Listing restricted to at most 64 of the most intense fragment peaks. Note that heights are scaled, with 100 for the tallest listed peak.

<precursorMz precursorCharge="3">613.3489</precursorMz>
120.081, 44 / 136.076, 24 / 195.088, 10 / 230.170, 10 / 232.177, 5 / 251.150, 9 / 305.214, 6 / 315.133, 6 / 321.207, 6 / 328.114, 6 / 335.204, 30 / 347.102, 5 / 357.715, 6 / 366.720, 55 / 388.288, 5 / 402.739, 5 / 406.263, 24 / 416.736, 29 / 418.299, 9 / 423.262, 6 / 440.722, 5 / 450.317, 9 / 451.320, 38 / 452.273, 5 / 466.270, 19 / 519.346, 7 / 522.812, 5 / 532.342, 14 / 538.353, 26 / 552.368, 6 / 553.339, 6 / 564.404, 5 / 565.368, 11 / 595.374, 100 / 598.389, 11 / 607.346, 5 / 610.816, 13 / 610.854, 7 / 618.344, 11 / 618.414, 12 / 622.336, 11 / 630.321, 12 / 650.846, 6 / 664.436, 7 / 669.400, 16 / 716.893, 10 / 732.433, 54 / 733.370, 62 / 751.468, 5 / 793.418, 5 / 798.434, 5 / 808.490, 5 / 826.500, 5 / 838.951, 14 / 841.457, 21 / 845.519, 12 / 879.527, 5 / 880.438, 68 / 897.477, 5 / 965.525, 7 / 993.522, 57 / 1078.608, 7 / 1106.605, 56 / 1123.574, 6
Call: (+304.21)-TPDDFLLHGSK(+304.21) 0.99
Modified residues: a TMTpro tag on the N-terminus and a TMTpro tag on K11
Precursor mass error: +1.0 ppm
From protein: G protein-regulated inducer of neurite outgrowth 3 (Gprin3, Q8BWS5)
Protein positions: 94-104
Taxon: Mus musculus
Measured neutral mass: 1837.025 Da
Order taken from the database: P2-D3
Assignments: 120.08 = F immonium | 195.09 = internal-HG | 251.15 = internal-LH | 305.21 = intact tag | 328.11 = internal-PDD | 357.72 = y4-18(2+) | 366.72 = y4(2+) | 406.26 = b1 | 423.26 = y5(2+) | 451.32 = y1 | 538.35 = y2 | 553.34 = y7(2+) | 595.37 = y3 | 607.35 = p-18(3+) | 610.85 = y8(2+) | 618.34 = b3 | 622.34 = b8(2+) | 650.85 = b9(2+) | 716.89 = y10(2+) | 732.43 = y4 | 733.37 = b4 | 845.52 = y5 | 880.44 = b5 | 965.53 = a6 | 993.52 = b6 | 1078.61 = a7 | 1106.61 = b7

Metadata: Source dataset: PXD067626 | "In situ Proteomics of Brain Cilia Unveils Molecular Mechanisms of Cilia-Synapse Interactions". In terms of species, the sample is from Mus musculus. Conditions of this sample: extract: streptavidin-enriched biotinylated proteins; fraction: fraction 6. Proteins were digested with trypsin. Fragmentation = HCD.